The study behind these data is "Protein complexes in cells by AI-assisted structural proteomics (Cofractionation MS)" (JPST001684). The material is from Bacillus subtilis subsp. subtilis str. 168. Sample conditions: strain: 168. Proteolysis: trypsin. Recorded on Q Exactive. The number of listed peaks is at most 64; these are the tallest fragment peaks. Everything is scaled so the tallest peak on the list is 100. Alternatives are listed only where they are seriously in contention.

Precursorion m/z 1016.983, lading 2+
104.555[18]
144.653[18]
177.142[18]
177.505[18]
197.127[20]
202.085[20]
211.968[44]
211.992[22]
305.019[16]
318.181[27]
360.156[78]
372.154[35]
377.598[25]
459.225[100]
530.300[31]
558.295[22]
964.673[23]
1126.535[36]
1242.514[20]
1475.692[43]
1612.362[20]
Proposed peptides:
1) VPFDVWYSETSLYQNGK | highly likely, 90%
Elemental formula: C95H133N21O29 | Monoisotopic mass: 2031.9578 Da | Explained intensity: 55% | Bond coverage: 5 of 16 | From protein: Arginine--tRNA ligase (argS, P46906) | Species: Bacillus subtilis | Measured neutral mass: 2031.951 Da
Peak assignments:
b2: 197.127
y3: 318.181
int PFD: 360.156
b4: 459.225
a5: 530.300
b5: 558.295
y10: 1126.535
y12: 1475.692